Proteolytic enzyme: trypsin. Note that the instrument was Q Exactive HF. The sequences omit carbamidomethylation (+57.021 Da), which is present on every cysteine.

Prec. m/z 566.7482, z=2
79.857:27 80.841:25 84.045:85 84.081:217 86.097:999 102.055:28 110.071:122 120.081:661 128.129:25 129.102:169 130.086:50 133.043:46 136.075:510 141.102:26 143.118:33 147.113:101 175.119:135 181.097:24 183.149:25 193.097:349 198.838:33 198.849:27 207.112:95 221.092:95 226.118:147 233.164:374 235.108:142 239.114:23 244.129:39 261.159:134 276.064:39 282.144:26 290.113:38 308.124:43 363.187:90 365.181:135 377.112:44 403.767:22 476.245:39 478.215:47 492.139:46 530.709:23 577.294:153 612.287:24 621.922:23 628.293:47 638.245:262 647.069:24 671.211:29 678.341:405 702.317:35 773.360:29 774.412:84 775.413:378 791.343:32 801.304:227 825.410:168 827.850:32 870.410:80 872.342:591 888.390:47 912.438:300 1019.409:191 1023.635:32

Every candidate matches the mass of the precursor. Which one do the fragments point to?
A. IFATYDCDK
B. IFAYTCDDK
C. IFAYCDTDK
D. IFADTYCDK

It is C, IFAYCDTDK.

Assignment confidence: highly likely, 90%
Peak labels:
immonium L/I: 86.097
immonium F: 120.081
y7: 872.342
immonium Y: 136.075
a2: 233.164
y5: 638.245
y6: 801.304
immonium K-NH3: 84.081
y8: 1019.409
y1-H2O: 129.102
internal AY: 235.108
b2: 261.159
y1: 147.113
internal AY-CO: 207.112
y3: 363.187
y1-NH3: 130.086
y4: 478.215
internal CDTD: 492.139
immonium C(cam): 133.043
internal CDT: 377.112
internal CD: 276.064
y2-H2O: 244.129
Further peaks fit a co-eluting peptide: GYSFTTTAER [z=2] - y1 175.119, b2 221.092, b3 308.124, y4 476.245, y5 577.294, y6 678.341, y7 825.410, y8 912.438